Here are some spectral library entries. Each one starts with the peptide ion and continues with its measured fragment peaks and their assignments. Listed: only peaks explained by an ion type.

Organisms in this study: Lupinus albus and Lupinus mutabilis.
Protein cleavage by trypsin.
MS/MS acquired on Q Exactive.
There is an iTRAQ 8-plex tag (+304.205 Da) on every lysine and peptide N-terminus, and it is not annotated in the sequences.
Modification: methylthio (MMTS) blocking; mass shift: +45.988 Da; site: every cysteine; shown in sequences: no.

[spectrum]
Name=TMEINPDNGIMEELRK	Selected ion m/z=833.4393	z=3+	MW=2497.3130
406.261  0.24 b1
451.318  0.40 y1
537.302  0.14 b2
640.372  1.00 y8++
666.343  0.49 b3
779.428  0.28 b4
827.769  0.53 precursor-NH3+++
893.470  0.40 b5
1105.547  0.22 b7
1109.626  0.13 y6
1279.735  0.23 y8
Assignment confidence: 90%